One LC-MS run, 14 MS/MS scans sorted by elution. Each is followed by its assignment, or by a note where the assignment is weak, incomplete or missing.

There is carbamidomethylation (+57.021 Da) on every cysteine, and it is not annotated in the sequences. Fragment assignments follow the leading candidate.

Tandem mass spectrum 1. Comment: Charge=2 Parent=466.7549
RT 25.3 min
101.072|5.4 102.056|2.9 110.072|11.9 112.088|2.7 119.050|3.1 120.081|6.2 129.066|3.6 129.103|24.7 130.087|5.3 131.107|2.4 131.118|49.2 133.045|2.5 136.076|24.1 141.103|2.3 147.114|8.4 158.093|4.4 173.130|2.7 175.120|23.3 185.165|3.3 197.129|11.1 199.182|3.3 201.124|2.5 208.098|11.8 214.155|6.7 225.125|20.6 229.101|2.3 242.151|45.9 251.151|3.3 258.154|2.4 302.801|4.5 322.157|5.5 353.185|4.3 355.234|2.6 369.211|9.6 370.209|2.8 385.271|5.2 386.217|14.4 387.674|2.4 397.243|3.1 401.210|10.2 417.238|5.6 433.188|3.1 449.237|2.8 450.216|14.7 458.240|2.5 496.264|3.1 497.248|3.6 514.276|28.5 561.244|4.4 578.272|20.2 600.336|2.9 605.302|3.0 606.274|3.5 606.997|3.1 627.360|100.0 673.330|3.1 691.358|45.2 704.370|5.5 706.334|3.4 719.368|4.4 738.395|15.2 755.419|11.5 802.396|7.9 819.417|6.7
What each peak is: y1 = 175.120, y2 = 322.157, y3 = 450.216, y4 = 578.272, y5 = 691.358, y6 = 819.417, b2 = 242.151, b3 = 355.234, y1-NH3 = 158.093, y3-CH4SO = 386.217, y3-NH3 = 433.188, y4-CH4SO = 514.276, y4-NH3 = 561.244, y5-CH4SO = 627.360, y6-CH4SO = 755.419, y6-NH3 = 802.396, b2-NH3 = 225.125, a2 = 214.155, p-NH3 2+ = 458.240, internal-QLQ = 370.209, imm(Q) = 101.072, imm(R-NH3) = 112.088
Best match: LQLQQM[Oxidation]R
Estimated confidence: very high
Chemical formula: C38H69N13O12S
Monoisotopic mass: 931.4909 Da

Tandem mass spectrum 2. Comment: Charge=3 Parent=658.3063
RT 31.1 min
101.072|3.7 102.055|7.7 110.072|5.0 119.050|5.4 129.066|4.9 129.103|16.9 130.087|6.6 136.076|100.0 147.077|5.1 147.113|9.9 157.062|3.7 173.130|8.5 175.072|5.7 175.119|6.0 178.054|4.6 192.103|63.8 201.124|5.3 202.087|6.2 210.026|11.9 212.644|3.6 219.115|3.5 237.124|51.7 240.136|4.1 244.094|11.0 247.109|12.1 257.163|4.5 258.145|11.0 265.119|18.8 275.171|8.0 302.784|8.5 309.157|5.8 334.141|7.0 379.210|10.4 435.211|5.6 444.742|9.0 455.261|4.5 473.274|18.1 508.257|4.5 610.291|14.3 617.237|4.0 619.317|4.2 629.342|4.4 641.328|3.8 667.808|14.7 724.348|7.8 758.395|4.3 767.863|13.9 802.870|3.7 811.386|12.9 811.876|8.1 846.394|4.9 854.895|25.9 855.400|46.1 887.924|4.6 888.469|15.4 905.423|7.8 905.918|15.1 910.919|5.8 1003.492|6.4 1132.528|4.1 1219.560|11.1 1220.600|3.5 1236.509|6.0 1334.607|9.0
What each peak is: y1 = 147.113, y2 = 275.171, y4 = 473.274, y7 = 888.469, y7 2+ = 444.742, y8 = 1003.492, y9 = 1132.528, y10 = 1219.560, y10 2+ = 610.291, y11 = 1334.607, y11 2+ = 667.808, y12 2+ = 724.348, y13 2+ = 767.863, y14 2+ = 811.386, y15 2+ = 854.895, y16 2+ = 905.423, b2 = 265.119, y1-H2O = 129.103, y1-NH3 = 130.087, y2-H2O = 257.163, y2-NH3 = 258.145, y4-H2O = 455.261, y14-NH3 2+ = 802.870, y15-NH3 2+ = 846.394, b2-H2O = 247.109, b3-H2O = 334.141, a2 = 237.124, internal-SS-CO = 147.077, internal-SS-H2O = 157.062, internal-SL-CO = 173.130, internal-SS = 175.072, internal-SL = 201.124, imm(Q) = 101.072, imm(E) = 102.055, imm(Y) = 136.076, y15 2+ iso1 = 855.400, y16 2+ iso1 = 905.918
Best match: YTSSSLDSEDCRVPTQK
Estimated confidence: very high
Chemical formula: C80H129N23O33S
Monoisotopic mass: 1971.8844 Da

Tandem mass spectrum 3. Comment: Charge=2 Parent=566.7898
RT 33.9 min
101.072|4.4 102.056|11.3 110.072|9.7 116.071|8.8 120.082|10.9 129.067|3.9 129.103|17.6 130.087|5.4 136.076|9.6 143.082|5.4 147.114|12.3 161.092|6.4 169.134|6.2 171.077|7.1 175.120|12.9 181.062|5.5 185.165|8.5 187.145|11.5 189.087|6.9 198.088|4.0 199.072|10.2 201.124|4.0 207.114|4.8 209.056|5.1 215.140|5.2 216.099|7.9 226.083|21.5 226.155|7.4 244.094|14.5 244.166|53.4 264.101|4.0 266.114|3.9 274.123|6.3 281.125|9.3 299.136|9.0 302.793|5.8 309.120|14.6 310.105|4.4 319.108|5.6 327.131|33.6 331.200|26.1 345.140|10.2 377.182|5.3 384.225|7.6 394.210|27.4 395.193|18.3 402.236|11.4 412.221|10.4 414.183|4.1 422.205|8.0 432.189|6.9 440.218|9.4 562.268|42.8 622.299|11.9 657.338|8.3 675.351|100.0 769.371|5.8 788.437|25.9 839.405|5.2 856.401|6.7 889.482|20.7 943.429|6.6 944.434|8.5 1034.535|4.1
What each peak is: y1 = 147.114, y2 = 244.166, y3 = 331.200, y4 = 402.236, y5 = 562.268, y6 = 675.351, y7 = 788.437, y8 = 889.482, b2 = 244.094, b3 = 345.140, y1-H2O = 129.103, y1-NH3 = 130.087, y2-H2O = 226.155, y4-H2O = 384.225, y6-H2O = 657.338, b2-H2O = 226.083, b3-H2O = 327.131, b4-H2O = 440.218, a1 = 102.056, a2 = 216.099, internal-TI-CO = 187.145, internal-TI = 215.140, internal-IC = 274.123, internal-CAS = 319.108, internal-ICAS = 432.189
Best match: ENTIICASPK
Estimated confidence: low
Next best: ENTILCASPK [low]
The I/L forms fit the peaks equally well.
Probable second peptide in the scan: STSSFSCLSR (2+), giving y1 = 175.120, b2 = 189.087, y5 = 622.299, y6 = 769.371, y7 = 856.401, y8 = 943.429

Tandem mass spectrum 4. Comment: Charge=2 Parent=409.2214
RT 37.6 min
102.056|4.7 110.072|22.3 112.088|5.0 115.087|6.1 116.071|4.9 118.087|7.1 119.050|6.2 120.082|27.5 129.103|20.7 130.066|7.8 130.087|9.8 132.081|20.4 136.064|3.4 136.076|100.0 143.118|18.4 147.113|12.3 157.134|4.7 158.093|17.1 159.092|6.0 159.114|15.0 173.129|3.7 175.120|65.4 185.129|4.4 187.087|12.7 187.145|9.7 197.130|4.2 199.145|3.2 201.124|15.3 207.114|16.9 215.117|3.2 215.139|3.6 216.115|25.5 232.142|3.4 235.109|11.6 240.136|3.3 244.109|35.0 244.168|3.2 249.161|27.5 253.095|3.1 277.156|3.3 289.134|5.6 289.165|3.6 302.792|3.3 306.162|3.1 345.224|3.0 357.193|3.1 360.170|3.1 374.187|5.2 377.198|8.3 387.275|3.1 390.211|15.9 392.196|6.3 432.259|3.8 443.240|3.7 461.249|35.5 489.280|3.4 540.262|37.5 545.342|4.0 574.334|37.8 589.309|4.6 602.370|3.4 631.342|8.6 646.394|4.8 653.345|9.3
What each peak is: y1 = 175.120, y2 = 232.142, y3 = 289.165, y4 = 390.211, y5 = 461.249, y6 = 574.334, b2 = 244.109, b3 = 357.193, y1-NH3 = 158.093, y2-NH3 = 215.117, y5-H2O = 443.240, a2 = 216.115, imm(R-NH3) = 112.088, imm(W) = 159.092
Best match: GWLATGGR
Estimated confidence: very high
Chemical formula: C36H56N12O10
Monoisotopic mass: 816.4242 Da

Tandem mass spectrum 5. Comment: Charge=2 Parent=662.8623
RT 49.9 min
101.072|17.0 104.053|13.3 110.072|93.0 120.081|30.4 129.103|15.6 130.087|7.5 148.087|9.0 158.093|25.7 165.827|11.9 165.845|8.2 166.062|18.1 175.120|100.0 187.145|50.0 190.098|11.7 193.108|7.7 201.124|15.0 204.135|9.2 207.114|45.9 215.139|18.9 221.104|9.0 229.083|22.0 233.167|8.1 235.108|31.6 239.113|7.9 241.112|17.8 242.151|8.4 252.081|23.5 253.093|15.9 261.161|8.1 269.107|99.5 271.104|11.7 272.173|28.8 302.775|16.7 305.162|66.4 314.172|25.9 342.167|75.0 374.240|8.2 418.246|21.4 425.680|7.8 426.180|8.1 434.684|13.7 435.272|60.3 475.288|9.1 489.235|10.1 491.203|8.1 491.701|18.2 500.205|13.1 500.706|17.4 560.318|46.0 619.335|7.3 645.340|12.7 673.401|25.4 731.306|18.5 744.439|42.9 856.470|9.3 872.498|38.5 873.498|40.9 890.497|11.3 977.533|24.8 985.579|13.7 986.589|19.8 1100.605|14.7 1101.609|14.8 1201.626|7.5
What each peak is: y2 = 204.135, y4 = 374.240, y5 = 475.288, y10 = 890.497, y11 = 977.533, b2 = 235.108, y1-H2O = 129.103, y1-NH3 = 130.087, a2 = 207.114, imm(F) = 120.081
Best match: SFISGGSTITGIGK
Estimated confidence: high
Chemical formula: C58H97N15O20
Monoisotopic mass: 1323.7034 Da
Probable second peptide in the scan: MHTTFEHDIQALGTQVR (3+), giving y1 = 175.120, b2 = 269.107, y5 = 560.318, y6 = 673.401, y7 = 744.439, y8 = 872.498, y9 = 985.579, y10 = 1100.605

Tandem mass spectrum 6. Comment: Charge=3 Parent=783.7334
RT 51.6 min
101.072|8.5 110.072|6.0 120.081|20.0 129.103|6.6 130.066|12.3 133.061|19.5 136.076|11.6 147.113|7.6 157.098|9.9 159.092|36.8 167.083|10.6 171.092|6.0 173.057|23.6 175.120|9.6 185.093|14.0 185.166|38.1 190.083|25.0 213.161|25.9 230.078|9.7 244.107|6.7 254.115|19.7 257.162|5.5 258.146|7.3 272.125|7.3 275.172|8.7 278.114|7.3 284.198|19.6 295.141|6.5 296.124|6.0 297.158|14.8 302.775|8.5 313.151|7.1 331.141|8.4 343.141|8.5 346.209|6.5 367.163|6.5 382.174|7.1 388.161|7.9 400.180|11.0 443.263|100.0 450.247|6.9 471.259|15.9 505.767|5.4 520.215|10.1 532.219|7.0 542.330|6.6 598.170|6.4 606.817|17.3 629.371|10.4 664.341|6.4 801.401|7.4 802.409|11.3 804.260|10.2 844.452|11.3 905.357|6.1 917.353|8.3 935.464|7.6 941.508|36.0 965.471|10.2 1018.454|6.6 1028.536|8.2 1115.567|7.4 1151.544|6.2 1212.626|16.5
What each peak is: y1 = 147.113, y2 = 275.172, y3 = 346.209, y4 = 443.263, y5 = 542.330, y6 = 629.371, y8 = 844.452, y9 = 941.508, y9 2+ = 471.259, y10 = 1028.536, y11 = 1115.567, y12 = 1212.626, y12 2+ = 606.817, b2 = 213.161, b3 = 284.198, y1-H2O = 129.103, y2-H2O = 257.162, y2-NH3 = 258.146, y10-H2O 2+ = 505.767, a2 = 185.166, internal-PS-CO = 157.098, internal-PS-H2O = 167.083, internal-PS = 185.093, internal-ND = 230.078, internal-PSS-H2O = 254.115, internal-PSS = 272.125, internal-PSQ-H2O = 295.141, internal-PAQ = 297.158, internal-PSQ = 313.151, imm(Q) = 101.072, imm(F) = 120.081, imm(Y) = 136.076
Best match: VIAVNDYGFGTPSSPSQSVPAQK
Estimated confidence: very high
Chemical formula: C104H161N27O35
Monoisotopic mass: 2348.1648 Da

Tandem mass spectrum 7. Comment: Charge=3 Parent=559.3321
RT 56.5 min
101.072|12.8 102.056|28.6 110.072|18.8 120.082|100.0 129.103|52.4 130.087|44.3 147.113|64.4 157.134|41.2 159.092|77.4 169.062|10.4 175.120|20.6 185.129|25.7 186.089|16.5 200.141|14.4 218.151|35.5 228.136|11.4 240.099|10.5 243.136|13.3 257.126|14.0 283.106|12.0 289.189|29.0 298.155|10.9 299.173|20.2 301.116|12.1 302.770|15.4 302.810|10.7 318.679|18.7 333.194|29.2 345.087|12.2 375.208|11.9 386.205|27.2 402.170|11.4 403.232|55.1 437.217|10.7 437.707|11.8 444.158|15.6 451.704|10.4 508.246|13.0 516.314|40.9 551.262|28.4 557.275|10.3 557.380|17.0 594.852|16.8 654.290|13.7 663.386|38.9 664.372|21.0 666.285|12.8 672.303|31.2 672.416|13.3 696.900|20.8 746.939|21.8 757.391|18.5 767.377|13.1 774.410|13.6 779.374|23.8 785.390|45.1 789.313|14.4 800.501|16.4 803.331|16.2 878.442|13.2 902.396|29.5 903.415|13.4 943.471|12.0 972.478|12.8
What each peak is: y1 = 175.120, y5 = 557.380, y6 = 672.416, y7 = 800.501, y11 2+ = 594.852, y13 2+ = 696.900, b2 = 185.129, a2 = 157.134, imm(F) = 120.082
Best match: LAVGFSTTVKDGILVR
Estimated confidence: high
Chemical formula: C76H130N20O22
Monoisotopic mass: 1674.9669 Da

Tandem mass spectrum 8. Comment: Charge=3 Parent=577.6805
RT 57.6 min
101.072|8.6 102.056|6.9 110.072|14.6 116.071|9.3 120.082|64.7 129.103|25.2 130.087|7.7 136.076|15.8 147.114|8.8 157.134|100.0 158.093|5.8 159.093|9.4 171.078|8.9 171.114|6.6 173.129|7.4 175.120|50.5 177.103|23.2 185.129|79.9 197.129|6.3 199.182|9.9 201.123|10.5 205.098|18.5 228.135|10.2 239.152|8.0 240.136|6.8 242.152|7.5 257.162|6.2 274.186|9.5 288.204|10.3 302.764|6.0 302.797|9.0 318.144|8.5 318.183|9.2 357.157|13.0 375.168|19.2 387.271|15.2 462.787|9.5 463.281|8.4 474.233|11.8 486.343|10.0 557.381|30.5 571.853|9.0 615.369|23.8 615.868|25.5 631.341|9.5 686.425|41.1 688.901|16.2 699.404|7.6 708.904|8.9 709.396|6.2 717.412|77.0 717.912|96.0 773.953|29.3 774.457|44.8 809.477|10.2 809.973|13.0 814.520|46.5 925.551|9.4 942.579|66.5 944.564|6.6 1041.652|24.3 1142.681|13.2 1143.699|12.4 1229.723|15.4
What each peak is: y1 = 175.120, y2 = 274.186, y3 = 387.271, y4 = 486.343, y5 = 557.381, y6 = 686.425, y7 = 814.520, y8 = 942.579, y9 = 1041.652, y10 = 1142.681, y10 2+ = 571.853, y11 = 1229.723, y11 2+ = 615.369, y12 2+ = 688.901, y13 2+ = 717.412, y14 2+ = 773.953, y15 2+ = 809.477, b2 = 185.129, y1-NH3 = 158.093, y2-NH3 = 257.162, y8-NH3 = 925.551, y8-H2O 2+ = 462.787, y8-NH3 2+ = 463.281, y13-NH3 2+ = 708.904, a2 = 157.134, internal-IG = 171.114, internal-TV-CO = 173.129, internal-GF-CO = 177.103, internal-TV = 201.123, internal-GF = 205.098, internal-VQ = 228.135, internal-AIG = 242.152, internal-IGF = 318.183, imm(Q) = 101.072, imm(E) = 102.056, imm(F) = 120.082, y11 2+ iso1 = 615.868, y13 2+ iso1 = 717.912, y14 2+ iso1 = 774.457, y15 2+ iso1 = 809.973
Best match: LAIGFSTVQKEAVLVR
Estimated confidence: very high
Chemical formula: C79H135N21O22
Monoisotopic mass: 1730.0091 Da

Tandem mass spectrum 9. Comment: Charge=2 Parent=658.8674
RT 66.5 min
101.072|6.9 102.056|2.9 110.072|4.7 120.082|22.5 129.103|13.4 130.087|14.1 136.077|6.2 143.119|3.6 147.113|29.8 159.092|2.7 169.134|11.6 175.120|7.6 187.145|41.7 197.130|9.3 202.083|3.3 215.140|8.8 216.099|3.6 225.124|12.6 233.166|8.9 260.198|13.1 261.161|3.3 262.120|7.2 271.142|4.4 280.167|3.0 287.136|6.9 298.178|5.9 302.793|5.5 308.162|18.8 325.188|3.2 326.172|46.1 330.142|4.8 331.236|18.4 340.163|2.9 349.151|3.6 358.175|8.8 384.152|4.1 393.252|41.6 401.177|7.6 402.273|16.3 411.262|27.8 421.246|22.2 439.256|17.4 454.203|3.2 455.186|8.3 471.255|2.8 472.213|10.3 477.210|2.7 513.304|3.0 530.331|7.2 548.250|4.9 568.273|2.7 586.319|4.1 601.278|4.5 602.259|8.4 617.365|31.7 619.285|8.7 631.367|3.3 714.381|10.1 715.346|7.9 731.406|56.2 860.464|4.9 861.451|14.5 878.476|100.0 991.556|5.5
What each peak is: y1 = 147.113, y2 = 260.198, y3 = 331.236, y4 = 402.273, y5 = 530.331, y6 = 617.365, y7 = 731.406, y8 = 878.476, y9 = 991.556, b2 = 225.124, b3 = 326.172, b4 = 439.256, y1-H2O = 129.103, y1-NH3 = 130.087, y5-NH3 = 513.304, y7-NH3 = 714.381, y8-H2O = 860.464, y8-NH3 = 861.451, b3-H2O = 308.162, b4-H2O = 421.246, a2 = 197.130, a3 = 298.178, a4 = 411.262, internal-LT-CO = 187.145, internal-NS = 202.083, internal-LT = 215.140, internal-SQ = 216.099, internal-IF-CO = 233.166, internal-IF = 261.161, internal-FN = 262.120, internal-QAA = 271.142, internal-SQA = 287.136, internal-NSQ = 330.142, internal-FNS = 349.151, internal-SQAA = 358.175, internal-NSQA = 401.177, internal-FNSQ = 477.210, imm(Q) = 101.072, imm(F) = 120.082
Best match: [Gln->pyro-Glu]-QLTIFNSQAAIK
Estimated confidence: very high
Chemical formula: C60H97N15O18
Monoisotopic mass: 1315.7136 Da

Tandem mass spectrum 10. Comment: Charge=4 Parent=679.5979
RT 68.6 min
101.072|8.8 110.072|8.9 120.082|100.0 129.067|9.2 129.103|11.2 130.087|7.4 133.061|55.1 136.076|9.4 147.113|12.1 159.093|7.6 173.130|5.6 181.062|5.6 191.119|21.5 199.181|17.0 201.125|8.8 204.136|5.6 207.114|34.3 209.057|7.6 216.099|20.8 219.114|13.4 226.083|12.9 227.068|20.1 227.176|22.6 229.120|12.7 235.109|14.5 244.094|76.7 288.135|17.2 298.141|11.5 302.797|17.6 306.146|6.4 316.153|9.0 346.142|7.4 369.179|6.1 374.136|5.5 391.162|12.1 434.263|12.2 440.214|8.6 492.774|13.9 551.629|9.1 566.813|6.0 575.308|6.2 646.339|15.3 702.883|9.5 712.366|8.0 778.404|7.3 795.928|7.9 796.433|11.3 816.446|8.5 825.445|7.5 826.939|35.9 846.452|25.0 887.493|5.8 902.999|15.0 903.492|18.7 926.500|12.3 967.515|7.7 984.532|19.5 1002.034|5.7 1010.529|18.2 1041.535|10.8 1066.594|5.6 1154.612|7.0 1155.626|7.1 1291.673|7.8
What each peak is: y1 = 147.113, y4 = 434.263, y8 = 926.500, y9 = 1041.535, y10 = 1154.612, y11 = 1291.673, y11 2+ = 646.339, y12 2+ = 702.883, y13 2+ = 795.928, y14 2+ = 846.452, y15 2+ = 902.999, y17 2+ = 1010.529, b2 = 244.094, b3 = 391.162, y1-H2O = 129.103, y1-NH3 = 130.087, y17-NH3 2+ = 1002.034, b2-H2O = 226.083, b2-NH3 = 227.068, b3-NH3 = 374.136, a2 = 216.099, internal-IS-CO = 173.130, internal-FA-CO = 191.119, internal-IS = 201.125, internal-SF-CO = 207.114, internal-FA = 219.114, internal-LD = 229.120, internal-SF = 235.109, internal-TW = 288.135, internal-FAS = 306.146, imm(Q) = 101.072, imm(H) = 110.072, imm(F) = 120.082, imm(W) = 159.093, y13 2+ iso1 = 796.433
Best match: DQFASFSQLTWLHLDHNQISTVK
Estimated confidence: very high
Chemical formula: C123H183N33O37
Monoisotopic mass: 2714.3453 Da

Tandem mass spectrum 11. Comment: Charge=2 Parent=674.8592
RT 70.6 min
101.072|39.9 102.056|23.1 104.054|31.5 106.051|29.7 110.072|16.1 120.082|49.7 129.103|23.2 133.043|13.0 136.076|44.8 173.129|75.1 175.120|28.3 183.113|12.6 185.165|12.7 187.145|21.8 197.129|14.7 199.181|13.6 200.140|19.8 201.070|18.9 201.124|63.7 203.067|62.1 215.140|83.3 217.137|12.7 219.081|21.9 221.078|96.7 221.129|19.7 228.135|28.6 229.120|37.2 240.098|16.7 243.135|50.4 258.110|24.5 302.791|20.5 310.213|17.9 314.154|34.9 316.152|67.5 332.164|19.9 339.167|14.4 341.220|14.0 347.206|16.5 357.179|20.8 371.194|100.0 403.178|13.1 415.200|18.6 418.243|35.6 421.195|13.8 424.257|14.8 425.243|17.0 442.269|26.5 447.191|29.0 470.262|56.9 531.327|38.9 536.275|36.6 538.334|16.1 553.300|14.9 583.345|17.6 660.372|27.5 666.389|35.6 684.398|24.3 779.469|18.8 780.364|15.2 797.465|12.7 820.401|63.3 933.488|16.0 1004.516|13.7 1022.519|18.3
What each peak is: y1 = 106.051, y2 = 221.078, y4 = 421.195, b2 = 243.135, b3 = 371.194, b4 = 470.262, b5 = 583.345, b6 = 684.398, y2-H2O = 203.067, y3-H2O = 316.152, b6-H2O = 666.389, b7-H2O = 779.469, a2 = 215.140, a4 = 442.269, internal-LMS-H2O = 314.154, internal-LMS = 332.164, internal-EQV-H2O = 339.167, internal-QVI = 341.220, internal-EQV = 357.179, internal-MSLD = 447.191, imm(Q) = 101.072, imm(E) = 102.056, imm(M) = 104.054
Best match: LEQVITLMSLDS
Estimated confidence: very high
Chemical formula: C58H101N13O21S
Monoisotopic mass: 1347.6956 Da
Probable second peptide in the scan: VATLEQSYEALCELAATR (3+), giving y1 = 175.120, y3 = 347.206, y4 = 418.243, y5 = 531.327, y6 = 660.372, y7 = 820.401, y8 = 933.488

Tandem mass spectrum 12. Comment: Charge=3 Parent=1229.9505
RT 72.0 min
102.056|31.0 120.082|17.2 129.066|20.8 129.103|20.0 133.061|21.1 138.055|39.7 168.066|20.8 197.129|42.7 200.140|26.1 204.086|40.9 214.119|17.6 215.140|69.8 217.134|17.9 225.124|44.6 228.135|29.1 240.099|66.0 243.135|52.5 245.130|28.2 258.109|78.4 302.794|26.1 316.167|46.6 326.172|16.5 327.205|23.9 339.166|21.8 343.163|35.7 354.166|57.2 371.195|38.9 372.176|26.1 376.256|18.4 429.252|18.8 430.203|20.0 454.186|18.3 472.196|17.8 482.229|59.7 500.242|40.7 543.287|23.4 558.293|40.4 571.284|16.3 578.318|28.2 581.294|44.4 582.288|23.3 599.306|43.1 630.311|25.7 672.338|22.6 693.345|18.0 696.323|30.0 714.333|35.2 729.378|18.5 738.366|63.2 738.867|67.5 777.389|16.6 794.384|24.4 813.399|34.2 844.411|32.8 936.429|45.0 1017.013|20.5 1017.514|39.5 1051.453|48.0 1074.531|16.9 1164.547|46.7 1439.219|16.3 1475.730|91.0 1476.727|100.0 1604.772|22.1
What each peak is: y3 = 376.256, y5 = 578.318, y6 = 693.345, y8 = 936.429, y9 = 1051.453, y10 = 1164.547, y13 = 1475.730, y13 2+ = 738.366, y14 = 1604.772, y18 2+ = 1017.013, b2 = 243.135, b3 = 372.176, b4 = 500.242, b5 = 599.306, b6 = 714.333, b7 = 813.399, y1-H2O = 129.103, y11-H2O 2+ = 630.311, y14-NH3 2+ = 794.384, b2-H2O = 225.124, b3-H2O = 354.166, b4-H2O = 482.229, b5-H2O = 581.294, b5-NH3 = 582.288, b6-H2O = 696.323, a1 = 102.056, a2 = 215.140, internal-QV-CO = 200.140, internal-VN = 214.119, internal-PF-CO = 217.134, internal-QV = 228.135, internal-EQ-H2O = 240.099, internal-PF = 245.130, internal-EQ = 258.109, internal-PFA = 316.167, internal-VNI = 327.205, internal-QVD = 343.163, internal-LEQ = 371.195, internal-PFAL = 429.252, internal-PFALE = 558.293, imm(F) = 120.082, y13 2+ iso1 = 738.867, y18 2+ iso1 = 1017.514, y13 iso1 = 1476.727
Best match: ELEQVDVSSEVNIVNPFALEPTILDNEDSDTKK
Estimated confidence: high
Chemical formula: C159H255N39O61
Monoisotopic mass: 3686.8051 Da
Source protein: Excitatory amino acid transporter 3 (Slc1a1, P51907)

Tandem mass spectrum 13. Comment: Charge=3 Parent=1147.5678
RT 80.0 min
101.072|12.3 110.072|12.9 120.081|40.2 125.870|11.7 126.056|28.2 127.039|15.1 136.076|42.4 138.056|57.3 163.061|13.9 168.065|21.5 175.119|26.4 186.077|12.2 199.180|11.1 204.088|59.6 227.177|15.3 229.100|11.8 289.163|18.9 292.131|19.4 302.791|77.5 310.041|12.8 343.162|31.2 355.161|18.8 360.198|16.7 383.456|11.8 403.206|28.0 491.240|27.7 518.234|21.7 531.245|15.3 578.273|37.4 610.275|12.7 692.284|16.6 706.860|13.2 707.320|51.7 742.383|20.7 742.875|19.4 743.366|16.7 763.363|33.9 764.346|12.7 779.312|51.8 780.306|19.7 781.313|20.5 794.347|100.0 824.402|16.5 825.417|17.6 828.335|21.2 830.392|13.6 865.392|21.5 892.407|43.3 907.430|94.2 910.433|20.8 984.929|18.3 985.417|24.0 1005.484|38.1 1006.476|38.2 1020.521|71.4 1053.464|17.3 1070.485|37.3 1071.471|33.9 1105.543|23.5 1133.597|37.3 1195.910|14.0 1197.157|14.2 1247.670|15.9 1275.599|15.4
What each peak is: y1 = 175.119, y2 = 289.163, y3 = 360.198, y4 = 491.240, y5 = 578.273, y6 = 707.320, y7 = 794.347, y8 = 907.430, y9 = 1020.521, y10 = 1133.597, b7 = 763.363, b8 = 910.433, internal-PQE = 355.161, imm(Q) = 101.072, imm(F) = 120.081, imm(Y) = 136.076
Best match: VYSGENIFCPQENTEEALLLLLISESMANR
Estimated confidence: high
Chemical formula: C149H238N38O51S2
Monoisotopic mass: 3439.6640 Da

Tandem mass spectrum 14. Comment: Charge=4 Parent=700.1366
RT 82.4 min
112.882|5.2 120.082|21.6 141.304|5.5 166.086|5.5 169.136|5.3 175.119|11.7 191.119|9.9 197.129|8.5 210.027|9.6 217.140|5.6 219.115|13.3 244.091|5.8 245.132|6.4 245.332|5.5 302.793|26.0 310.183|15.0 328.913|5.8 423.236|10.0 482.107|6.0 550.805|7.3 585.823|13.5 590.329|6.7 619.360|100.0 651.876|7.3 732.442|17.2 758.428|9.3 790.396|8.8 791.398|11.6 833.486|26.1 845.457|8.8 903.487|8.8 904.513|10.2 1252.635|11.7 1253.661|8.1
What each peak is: y1 = 175.119, y3 = 423.236, y5 = 619.360, y5 2+ = 310.183, y6 = 732.442, y7 = 833.486, y8 = 904.513, y12 = 1252.635, b2 = 219.115, b8 = 790.396, b9 = 903.487, a2 = 191.119, internal-PV-CO = 169.136, internal-PV = 197.129, internal-LM = 245.132, imm(F) = 120.082
Best match: FALGMAQALLTALMISSSSATLPVTFR
Estimated confidence: high
Chemical formula: C126H209N31O36S2
Monoisotopic mass: 2796.4918 Da

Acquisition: Species in the dataset: Mus musculus and Rattus norvegicus. Digestion was done with trypsin. The peptide ions were fragmented by HCD.